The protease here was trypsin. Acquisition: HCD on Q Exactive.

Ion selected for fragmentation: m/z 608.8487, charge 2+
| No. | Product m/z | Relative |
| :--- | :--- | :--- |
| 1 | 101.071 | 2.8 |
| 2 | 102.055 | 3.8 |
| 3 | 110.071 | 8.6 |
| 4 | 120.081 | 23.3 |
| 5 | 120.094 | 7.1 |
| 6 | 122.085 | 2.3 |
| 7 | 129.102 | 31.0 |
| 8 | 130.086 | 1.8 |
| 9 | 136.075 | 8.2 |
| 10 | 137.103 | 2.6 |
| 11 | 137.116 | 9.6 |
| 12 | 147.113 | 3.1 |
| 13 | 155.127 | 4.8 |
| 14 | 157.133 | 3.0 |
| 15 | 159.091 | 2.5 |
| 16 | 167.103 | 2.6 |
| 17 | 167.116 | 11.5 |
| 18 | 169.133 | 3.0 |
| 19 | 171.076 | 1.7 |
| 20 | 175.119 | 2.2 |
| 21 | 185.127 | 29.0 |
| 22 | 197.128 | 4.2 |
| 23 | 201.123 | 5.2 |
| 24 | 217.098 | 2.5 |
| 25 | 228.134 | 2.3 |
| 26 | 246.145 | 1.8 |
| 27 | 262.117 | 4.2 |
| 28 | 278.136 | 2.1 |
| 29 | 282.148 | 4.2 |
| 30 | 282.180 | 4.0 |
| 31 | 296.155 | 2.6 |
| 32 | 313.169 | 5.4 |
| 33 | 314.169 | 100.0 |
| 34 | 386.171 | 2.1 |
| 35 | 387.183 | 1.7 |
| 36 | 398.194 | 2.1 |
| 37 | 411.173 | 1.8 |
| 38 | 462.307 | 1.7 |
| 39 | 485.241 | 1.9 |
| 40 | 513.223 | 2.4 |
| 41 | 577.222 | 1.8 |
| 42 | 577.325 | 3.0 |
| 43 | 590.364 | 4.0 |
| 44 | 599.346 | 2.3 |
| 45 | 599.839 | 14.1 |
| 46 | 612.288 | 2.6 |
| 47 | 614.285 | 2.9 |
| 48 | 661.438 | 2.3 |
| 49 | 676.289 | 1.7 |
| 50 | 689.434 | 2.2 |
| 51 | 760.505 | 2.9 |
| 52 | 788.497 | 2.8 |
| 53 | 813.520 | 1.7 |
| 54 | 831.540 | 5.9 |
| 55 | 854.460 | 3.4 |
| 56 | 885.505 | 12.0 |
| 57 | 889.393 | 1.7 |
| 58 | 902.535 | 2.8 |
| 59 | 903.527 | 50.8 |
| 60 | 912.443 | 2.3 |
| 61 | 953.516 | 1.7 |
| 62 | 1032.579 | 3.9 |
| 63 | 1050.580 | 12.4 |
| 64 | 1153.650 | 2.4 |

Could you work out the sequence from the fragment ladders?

Since the precursor at m/z 608.8487 has charge 2+, its neutral mass is 1215.683 Da.

Stepping through the y ions from the C-terminus, beginning from water plus a proton (19.018):
y1 185.127: +166.109 = R(+10.01)
y2 314.169: +129.042 = E
y 854.460: +540.291 = a gap, left open
y 1050.580: +196.120 = possibly P + V
Last y ion to MH+: 166.11 = R(+10.01)

The b ions, taken from the N-terminus, build up from a proton (1.007):
b 462.307: +461.300 = a gap, left open
b 590.364: +128.057 = Q
b 689.434: +99.070 = V
b 788.497: +99.063 = V
b 903.527: +115.030 = D
b 1032.579: +129.052 = E
Beyond the last b ion, up to the whole peptide (MH+, less water): 166.10 = R(+10.01)

Between the cleavages of b 462.307 and y 854.460, by the precursor mass: 99.07 = V

Putting the steps together: R[+10.0083](196.120 Da)VQVVDER[+10.0083]. This is not a full sequence.

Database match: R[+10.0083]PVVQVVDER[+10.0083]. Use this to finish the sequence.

Gap 196.120 -> PV (196.121)
Peptide mass: 1215.684 Da (calculated).

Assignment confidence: confident
Fragment annotation: 101.071 = imm. Q, 102.055 = imm. E, 167.116 = y1-H2O, 169.133 = internal PV-CO, 185.127 = y1, 197.128 = internal PV, 228.134 = internal VQ, 296.155 = y2-H2O, 314.169 = y2, 462.307 = b4, 590.364 = b5, 599.839 = p-H2O++, 661.438 = a6, 689.434 = b6, 760.505 = a7, 788.497 = b7, 854.460 = y7, 903.527 = b8, 1032.579 = b9, 1050.580 = y9